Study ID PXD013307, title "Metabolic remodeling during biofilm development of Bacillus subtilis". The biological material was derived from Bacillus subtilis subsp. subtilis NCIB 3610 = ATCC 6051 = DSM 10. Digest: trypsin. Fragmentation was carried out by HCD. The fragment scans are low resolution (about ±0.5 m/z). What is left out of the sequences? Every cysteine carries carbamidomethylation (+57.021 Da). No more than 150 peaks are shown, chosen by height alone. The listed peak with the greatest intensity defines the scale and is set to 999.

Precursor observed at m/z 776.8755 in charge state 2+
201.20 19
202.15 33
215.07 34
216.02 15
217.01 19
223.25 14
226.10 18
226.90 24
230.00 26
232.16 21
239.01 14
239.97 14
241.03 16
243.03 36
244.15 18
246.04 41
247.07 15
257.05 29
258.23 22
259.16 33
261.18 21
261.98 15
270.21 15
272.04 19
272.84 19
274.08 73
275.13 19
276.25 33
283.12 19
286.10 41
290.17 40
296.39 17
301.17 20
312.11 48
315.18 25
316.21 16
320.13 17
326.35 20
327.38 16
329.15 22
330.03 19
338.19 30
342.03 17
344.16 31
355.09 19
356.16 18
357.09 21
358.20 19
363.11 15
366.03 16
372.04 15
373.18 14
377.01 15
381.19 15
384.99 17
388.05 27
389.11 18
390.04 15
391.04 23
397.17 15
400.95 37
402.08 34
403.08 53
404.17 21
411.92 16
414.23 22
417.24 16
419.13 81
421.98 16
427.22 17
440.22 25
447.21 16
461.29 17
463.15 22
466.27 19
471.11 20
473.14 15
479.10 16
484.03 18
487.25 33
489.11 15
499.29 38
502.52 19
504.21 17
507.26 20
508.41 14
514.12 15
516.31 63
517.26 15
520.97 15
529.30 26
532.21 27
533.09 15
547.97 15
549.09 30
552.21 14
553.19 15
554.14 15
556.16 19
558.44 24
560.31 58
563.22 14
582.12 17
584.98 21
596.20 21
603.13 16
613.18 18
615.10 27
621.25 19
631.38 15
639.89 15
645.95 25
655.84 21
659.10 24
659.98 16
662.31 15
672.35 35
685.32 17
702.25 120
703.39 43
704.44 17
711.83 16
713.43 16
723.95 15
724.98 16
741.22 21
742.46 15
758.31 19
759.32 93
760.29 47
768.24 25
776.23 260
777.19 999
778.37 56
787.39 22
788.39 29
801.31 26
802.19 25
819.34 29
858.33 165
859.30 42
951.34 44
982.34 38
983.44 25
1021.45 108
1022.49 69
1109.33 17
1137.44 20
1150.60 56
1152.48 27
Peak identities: {"246.04": "a2", "274.08": "b2", "403.08": "b3", "514.12": "b4-H2O", "516.31": "y4", "517.26": "y4 iso1", "532.21": "b4", "702.25": "y6", "703.39": "y6 iso1", "801.31": "y7", "858.33": "y8", "859.30": "y8 iso1", "1021.45": "y9", "1022.49": "y9 iso1", "1150.60": "y10"}
Suggested sequence: ICEEYGVSVNINR [0.99]
Modified residues: only the fixed ones
Elemental formula: C65H105N19O23S
Error: +0.8 ppm
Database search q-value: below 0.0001
Precursor neutral mass: 1551.736 Da
Order not shown by the fragments: I1-C2, S8-V9, N10-R13